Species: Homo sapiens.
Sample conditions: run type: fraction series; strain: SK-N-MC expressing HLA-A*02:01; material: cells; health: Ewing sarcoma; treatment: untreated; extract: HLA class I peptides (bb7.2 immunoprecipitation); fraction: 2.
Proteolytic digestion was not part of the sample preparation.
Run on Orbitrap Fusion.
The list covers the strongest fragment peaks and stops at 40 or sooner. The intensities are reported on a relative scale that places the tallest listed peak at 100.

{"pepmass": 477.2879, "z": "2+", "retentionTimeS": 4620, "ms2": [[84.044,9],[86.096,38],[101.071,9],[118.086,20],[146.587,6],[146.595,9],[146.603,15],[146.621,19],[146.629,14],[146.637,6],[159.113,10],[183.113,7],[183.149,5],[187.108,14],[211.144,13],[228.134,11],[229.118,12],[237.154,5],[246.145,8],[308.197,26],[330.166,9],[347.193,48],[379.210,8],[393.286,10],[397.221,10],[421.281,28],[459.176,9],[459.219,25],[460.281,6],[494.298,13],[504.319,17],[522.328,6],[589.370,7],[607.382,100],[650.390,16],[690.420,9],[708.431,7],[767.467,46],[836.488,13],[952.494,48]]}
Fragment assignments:
  84.044 imm Q-NH3
  86.096 imm L/I
  101.071 imm Q
  118.086 y1+
  159.113 a2+
  183.149 internal-PL-CO
  187.108 b2+
  211.144 internal-PL
  228.134 y2-H2O+
  229.118 y2-NH3+
  246.145 y2+
  308.197 internal-PPL
  330.166 y3-NH3+
  347.193 y3+
  421.281 internal-PPLI
  460.281 y4+
  494.298 b5+
  522.328 internal-PPLIT
  589.370 b6-H2O+
  607.382 b6+
  650.390 internal-PPLITQ
  690.420 b7-H2O+
  708.431 b7+
  767.467 y7+
  836.488 b8+
Call: VSPPLITQV
Certainty: 0.99
Elemental formula: C44H76N10O13; Precursor mass error: +2.0 ppm; Intensity explained: 70%; Cleavages seen: 5 of 8; From protein: WD repeat-containing protein 54 (WDR54, Q9H977); Taxon: Homo sapiens